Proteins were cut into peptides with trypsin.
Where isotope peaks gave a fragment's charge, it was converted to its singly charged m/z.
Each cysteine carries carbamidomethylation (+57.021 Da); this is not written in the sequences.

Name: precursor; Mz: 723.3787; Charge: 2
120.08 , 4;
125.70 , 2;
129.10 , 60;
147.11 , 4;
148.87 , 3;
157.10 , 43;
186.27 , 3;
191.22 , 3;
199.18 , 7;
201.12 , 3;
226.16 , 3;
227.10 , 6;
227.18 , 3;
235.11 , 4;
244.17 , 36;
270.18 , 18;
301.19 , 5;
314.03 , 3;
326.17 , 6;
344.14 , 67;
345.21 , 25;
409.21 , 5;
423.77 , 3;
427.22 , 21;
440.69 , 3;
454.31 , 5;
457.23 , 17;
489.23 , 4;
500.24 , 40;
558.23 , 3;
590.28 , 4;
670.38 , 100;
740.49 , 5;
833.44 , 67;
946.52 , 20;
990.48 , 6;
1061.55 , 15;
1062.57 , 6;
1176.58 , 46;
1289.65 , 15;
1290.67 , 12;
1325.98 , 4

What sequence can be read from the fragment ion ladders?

A neutral mass of 1444.743 Da follows from the precursor at m/z 723.3787 with charge 2+.

y series, C-terminal residue first, counted from water plus a proton (19.018):
y1 147.11: +128.09 = K
y2 244.17: +97.06 = P
y3 345.21: +101.04 = T
y ion 670.38: +325.17 = a gap of unknown composition
y ion 833.44: +163.06 = Y
y ion 946.52: +113.08 = L/I
y ion 1061.55: +115.03 = D
y ion 1176.58: +115.03 = D
Mass difference, last y ion to MH+: 269.17 = perhaps L/I + R (order unknown)

The b series goes from the N-terminus, and its starting value is a proton (1.007):
b ion 157.10: +156.09 = perhaps R, or G + V (order unknown)
b ion 270.18: +113.08 = L/I
b ion 500.24: +230.06 = perhaps D + D

Reading, N- to C-terminus: <gap 156.09>LDDLY<gap 325.17>TPK (unresolved stretches are given as masses). L is written for L/I.

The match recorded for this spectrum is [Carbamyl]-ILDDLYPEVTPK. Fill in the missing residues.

Gap 156.09 -> [Carbamyl]-I (156.090)
Gap 325.17 -> PEV (325.164)
The whole peptide comes to 1444.745 Da, against 1444.743 measured.

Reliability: 85%
Annotated peaks: 129.10 a1 | 147.11 y1 | 157.10 b1 | 201.12 internal VT | 226.16 y2-H2O | 227.10 internal PE | 244.17 y2 | 270.18 b2 | 326.17 internal PEV | 344.14 internal LDD | 345.21 y3 | 427.22 internal PEVT | 457.23 internal LDDL | 489.23 internal DLYP | 500.24 b4 | 670.38 y6 | 833.44 y7 | 946.52 y8 | 1061.55 y9 | 1176.58 y10